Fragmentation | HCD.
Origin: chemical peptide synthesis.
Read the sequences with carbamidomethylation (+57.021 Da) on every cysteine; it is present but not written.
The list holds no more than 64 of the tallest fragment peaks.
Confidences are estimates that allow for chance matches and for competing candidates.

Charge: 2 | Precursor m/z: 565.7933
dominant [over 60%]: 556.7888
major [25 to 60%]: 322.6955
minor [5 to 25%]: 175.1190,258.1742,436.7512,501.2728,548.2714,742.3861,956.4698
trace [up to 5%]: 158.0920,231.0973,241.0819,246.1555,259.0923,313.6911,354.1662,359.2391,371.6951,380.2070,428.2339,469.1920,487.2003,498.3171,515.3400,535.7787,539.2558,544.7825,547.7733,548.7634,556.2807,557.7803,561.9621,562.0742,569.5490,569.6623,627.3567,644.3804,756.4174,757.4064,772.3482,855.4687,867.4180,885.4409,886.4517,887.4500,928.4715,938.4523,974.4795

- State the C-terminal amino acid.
  The residue is arginine (R).

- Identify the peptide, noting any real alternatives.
  EELDERIAR (very strong)

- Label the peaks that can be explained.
  556.7888 → precursor-18^2+
322.6955 → y5^2+
436.7512 → y7^2+
501.2728 → y8^2+
175.1190 → y1
956.4698 → b8
258.1742 → y4^2+
742.3861 → y6-17
259.0923 → b2
855.4687 → y7-17
627.3567 → y5-17
359.2391 → y3
380.2070 → y6^2+
644.3804 → y5
515.3400 → y4
231.0973 → a2
246.1555 → y2
241.0819 → b2-18
428.2339 → y7-17^2+
498.3171 → y4-17
313.6911 → y5-18^2+
354.1662 → b3-18
469.1920 → b4-18
487.2003 → b4
928.4715 → a8
938.4523 → b8-18
885.4409 → b7
158.0920 → y1-17
371.6951 → y6-17^2+
867.4180 → b7-18
772.3482 → b6

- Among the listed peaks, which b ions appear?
  b2, b4, b6, b7 and b8.